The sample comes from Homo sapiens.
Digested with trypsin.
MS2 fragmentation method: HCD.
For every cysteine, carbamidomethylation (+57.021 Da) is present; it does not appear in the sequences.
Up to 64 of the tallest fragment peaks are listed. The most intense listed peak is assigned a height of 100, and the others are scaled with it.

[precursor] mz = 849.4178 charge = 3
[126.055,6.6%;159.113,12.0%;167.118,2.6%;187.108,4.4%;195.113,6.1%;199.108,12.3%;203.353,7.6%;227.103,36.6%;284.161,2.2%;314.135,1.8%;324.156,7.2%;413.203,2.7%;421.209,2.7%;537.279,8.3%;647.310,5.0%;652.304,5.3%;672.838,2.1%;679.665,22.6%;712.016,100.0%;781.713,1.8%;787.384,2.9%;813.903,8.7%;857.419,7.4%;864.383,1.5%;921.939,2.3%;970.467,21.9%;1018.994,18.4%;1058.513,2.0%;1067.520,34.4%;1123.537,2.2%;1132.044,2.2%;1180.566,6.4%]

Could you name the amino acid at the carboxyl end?
Arginine, R.

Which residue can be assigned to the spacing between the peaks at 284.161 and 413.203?
Here the gap is 129.042, a match for glutamate (E) with its residue mass of 129.043.

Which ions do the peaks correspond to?
| m/z | ion |
|---|---|
| 537.279 | y5 |
| 652.304 | y6 +D |
| 864.383 | y8 +PD |
| 672.838 | y12²⁺ |
| 813.903 | y15²⁺ +PGQ |
| 857.419 | y16²⁺ +S |
| 921.939 | y17²⁺ +E |
| 970.467 | y18²⁺ +P |
| 1018.994 | y19²⁺ +P |
| 1067.520 | y20²⁺ +P |
| 1132.044 | y21²⁺ +E |
| 1180.566 | y22²⁺ +P |
| 787.384 | y22³⁺ |
| 187.108 | b2 +SV |
| 284.161 | b3 +P |
| 413.203 | b4 +E |
| 1058.513 | y20-H2O²⁺ |
| 1123.537 | y21-NH3²⁺ |
| 159.113 | a2 |
| 167.118 | internal PP-CO |
| 195.113 | internal PP |
| 199.108 | internal PE-CO |
| 227.103 | internal PE |
| 314.135 | internal PES |
| 324.156 | internal PEP |
| 421.209 | internal PEPP |

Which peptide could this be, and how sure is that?
SVPEPPPESPGQPNLRPDDSAFGR - very high, 99%